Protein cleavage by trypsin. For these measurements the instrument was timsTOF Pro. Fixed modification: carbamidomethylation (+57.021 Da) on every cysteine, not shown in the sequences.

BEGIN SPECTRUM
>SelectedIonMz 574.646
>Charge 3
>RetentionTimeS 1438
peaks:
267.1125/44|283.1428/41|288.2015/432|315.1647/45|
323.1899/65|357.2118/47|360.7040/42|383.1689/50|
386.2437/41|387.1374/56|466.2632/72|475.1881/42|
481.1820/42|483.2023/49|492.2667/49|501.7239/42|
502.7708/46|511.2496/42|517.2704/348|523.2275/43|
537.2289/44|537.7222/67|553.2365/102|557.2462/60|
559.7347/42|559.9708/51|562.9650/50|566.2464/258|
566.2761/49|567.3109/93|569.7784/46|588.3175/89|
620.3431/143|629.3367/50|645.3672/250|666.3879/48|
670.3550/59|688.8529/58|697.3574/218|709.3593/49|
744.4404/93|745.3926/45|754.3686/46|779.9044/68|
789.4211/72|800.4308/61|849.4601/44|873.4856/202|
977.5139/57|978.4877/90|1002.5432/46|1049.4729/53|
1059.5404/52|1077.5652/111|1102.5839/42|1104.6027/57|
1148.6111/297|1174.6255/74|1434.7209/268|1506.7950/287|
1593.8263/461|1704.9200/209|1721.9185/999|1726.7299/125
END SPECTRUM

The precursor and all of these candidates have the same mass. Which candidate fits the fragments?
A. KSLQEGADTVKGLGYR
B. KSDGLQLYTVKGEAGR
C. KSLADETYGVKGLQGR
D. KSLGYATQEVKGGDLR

D, which is KSLGYATQEVKGGDLR.

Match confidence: near certain, 99%
Annotation:
y2	288.2015
y5	517.2704
y6	645.3672
y6²⁺	323.1899
y7	744.4404
y8	873.4856
y10	1102.5839
y13²⁺	697.3574
y14	1506.7950
y15	1593.8263
b4	386.2437
b6	620.3431
b8	849.4601
b9	978.4877
b10	1077.5652
b14	1434.7209
y9-H2O²⁺	492.2667
y13-NH3²⁺	688.8529
y14-NH3²⁺	745.3926
b10-H2O	1059.5404
b14-NH3²⁺	709.3593
precursor	1721.9185
internal EVK	357.2118